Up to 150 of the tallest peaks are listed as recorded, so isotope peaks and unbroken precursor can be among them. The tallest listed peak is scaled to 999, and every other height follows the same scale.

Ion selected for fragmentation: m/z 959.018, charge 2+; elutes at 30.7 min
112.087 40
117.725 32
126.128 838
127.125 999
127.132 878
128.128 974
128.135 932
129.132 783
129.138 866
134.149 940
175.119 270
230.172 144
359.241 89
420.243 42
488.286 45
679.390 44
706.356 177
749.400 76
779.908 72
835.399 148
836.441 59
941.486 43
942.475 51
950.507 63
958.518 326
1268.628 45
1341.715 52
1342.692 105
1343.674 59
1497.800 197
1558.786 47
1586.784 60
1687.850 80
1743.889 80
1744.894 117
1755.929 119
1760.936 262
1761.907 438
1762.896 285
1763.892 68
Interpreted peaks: y_1 (175.119), y_3 (359.241), y_4 (488.286), y_6 (706.356), y_7 (835.399), y_10 (1497.800), y_10++ (749.400), b_1 (420.243), b_8 (1558.786), b_8++ (779.908), b_9++ (836.441), p-NH3++ (950.507), imm. R-NH3 (112.087), tag reporter (126.128), tag reporter (127.125), tag reporter (127.132), tag reporter (128.128), tag reporter (128.135), tag reporter (129.132), tag reporter (129.138), tag reporter (134.149)
Ranked matches:
- [TMTpro]-DTK[TMTpro]EEMSELAR	confident
Mods: a TMTpro tag on the N-terminus and a TMTpro tag on K3
Formula: C68[13C]14H139N17[15N]4O28S
Monoisotopic mass: 1916.0170 Da
Matched intensity: 78%
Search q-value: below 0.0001
Protein's organism: Mus musculus
Observed mass: 1916.021 Da

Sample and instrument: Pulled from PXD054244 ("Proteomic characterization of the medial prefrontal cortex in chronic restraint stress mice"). The sample derives from Mus musculus. Chronic restraint stress was used to model depression in mice, and proteins of the medial prefrontal cortex were compared between stressed and control mice by TMT-labelled quantitative proteomics. Differential proteins were analysed for functional enrichment, pointing to synaptic function, autophagy and Wnt2b/beta-catenin signalling. Sample conditions: material: medial prefrontal cortex. enzyme=trypsin. Source instrument: Orbitrap Fusion Lumos.